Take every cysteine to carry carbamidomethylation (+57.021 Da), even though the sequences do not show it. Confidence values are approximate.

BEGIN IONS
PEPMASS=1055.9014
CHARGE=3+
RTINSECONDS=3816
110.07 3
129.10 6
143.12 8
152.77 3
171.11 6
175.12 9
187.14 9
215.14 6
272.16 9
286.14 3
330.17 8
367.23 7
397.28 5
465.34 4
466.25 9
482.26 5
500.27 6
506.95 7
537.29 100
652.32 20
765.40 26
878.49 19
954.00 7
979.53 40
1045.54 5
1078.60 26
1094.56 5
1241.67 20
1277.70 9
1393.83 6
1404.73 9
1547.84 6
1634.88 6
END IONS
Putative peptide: GITIDISLWKFETSK[Acetyl]YYVTIIDAPGHR
Probability correct: 45%
Alternative assignments: GITIDISLWK[Acetyl]FETSKYYVTIIDAPGHR - 40%; none of these - 15%
Measured neutral mass: 3164.682 Da
Fragment ions (best match):
y1 175.12
y4 466.25
y5 537.29
y6 652.32
y7 765.40
y8 878.49
y9 979.53
y10 1078.60
y11 1241.67
y12 1404.73
b2 171.11
b3 272.16
b5 500.27
b4-18 367.23
b5-18 482.26
b16-18^2+ 954.00
a2 143.12
internal IT-28 187.14
internal IT 215.14
internal TID 330.17
H immonium 110.07

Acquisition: The sample was obtained from Homo sapiens. Peptides were generated by digestion with trypsin. Fragmentation type: HCD.